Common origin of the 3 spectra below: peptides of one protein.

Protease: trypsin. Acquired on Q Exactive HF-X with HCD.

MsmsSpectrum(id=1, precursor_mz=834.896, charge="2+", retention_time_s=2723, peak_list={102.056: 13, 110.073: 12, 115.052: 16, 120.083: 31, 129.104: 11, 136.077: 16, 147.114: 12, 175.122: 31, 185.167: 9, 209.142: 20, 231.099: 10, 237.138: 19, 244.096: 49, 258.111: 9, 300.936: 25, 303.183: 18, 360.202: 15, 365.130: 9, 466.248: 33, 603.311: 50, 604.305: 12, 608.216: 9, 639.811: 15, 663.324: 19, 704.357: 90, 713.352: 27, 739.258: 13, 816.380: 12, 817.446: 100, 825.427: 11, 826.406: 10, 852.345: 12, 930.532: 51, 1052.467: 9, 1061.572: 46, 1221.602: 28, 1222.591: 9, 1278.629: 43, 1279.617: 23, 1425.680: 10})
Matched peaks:
- 175.122: y1 +R
- 303.183: y2 +Q
- 466.248: y3 +Y
- 603.311: y4 +H
- 704.357: y5 +T
- 817.446: y6 +I
- 930.532: y7 +I
- 1061.572: y8 +M
- 1221.602: y9 +C(cam)
- 1278.629: y10 +G
- 639.811: y10++
- 1425.680: y11 +F
- 713.352: y11++
- 115.052: b2 +GG
- 244.096: b3 +E
- 608.216: b6 +FGC(cam)
- 739.258: b7 +M
- 852.345: b8 +I
- 365.130: int. FGC(cam)
- 102.056: E immonium
- 110.073: H immonium
- 120.083: F immonium
- 136.077: Y immonium
Call: GGEFGC(cam)MIITHYQR
Assignment confidence: 99%

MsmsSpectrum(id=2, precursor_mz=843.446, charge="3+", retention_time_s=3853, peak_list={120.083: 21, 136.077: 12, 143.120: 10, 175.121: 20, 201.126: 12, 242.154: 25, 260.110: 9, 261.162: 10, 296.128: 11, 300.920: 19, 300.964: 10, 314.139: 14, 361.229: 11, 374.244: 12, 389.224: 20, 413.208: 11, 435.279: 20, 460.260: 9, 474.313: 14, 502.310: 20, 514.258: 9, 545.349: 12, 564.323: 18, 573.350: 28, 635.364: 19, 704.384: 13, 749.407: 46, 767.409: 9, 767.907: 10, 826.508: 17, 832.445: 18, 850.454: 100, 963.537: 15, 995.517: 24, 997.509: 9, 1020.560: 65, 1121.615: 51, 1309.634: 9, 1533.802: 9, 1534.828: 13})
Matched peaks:
- 175.121: y1 +R
- 435.279: y3 +FI
- 564.323: y4 +E
- 635.364: y5 +A
- 749.407: y6 +N
- 850.454: y7 +T
- 963.537: y8 +I
- 1020.560: y9 +G
- 1121.615: y10 +T
- 1533.802: y14
- 767.409: y14++
- 242.154: b3 +AGL
- 389.224: b4 +F
- 502.310: b5 +L
- 573.350: b6 +A
- 704.384: b7 +M
- 832.445: b8 +Q
- 995.517: b9 +Y
- 361.229: a4
- 474.313: a5
- 545.349: a6
- 201.126: int. VT
- 260.110: int. MQ
- 261.162: int. LF
- 296.128: int. PSE-H2O
- 314.139: int. PSE
- 413.208: int. PSEV
- 514.258: int. PSEVT
- 120.083: F immonium
- 136.077: Y immonium
- 767.907: y14++ M+1
Call: AGLFLAMQYPSEVTGITNAEFIR
Assignment confidence: 99%

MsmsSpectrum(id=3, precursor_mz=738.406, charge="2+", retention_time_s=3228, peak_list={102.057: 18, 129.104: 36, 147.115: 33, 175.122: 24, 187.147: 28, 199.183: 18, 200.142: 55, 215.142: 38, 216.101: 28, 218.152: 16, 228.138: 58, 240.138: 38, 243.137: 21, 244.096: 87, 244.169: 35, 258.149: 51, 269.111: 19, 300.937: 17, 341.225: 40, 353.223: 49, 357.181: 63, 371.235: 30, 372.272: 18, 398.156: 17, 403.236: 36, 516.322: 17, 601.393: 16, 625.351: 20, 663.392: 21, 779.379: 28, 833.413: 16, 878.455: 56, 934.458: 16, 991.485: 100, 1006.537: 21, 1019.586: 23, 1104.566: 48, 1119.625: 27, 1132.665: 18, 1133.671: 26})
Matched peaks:
- 147.115: y1 +K
- 244.169: y2 +P
- 1006.537: y8
- 1119.625: y9 +L
- 244.096: b2 +NE
- 357.181: b3 +I
- 129.104: y1-H2O
- 216.101: a2
- 102.057: E immonium
Call: NEILQMMMIKPK
Assignment confidence: 90%
Likely interfering peptide: GVTIIGTSLDDIDR [z=2] - y1 175.122, b3 258.149, b4 371.235, y3 403.236, y7 833.413, y8 934.458, y9 991.485, y10 1104.566

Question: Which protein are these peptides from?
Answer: Fe-S cluster assembly ATPase SufC (sufC, A0A291KH10, Brochothrix thermosphacta).

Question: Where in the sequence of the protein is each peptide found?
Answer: AGLFLAMQYPSEVTGITNAEFIR (82-104), NEILQMMMIKPK (156-167), GGEFGCMIITHYQR (195-208).

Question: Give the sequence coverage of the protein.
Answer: Coverage 19% (49/262 residues).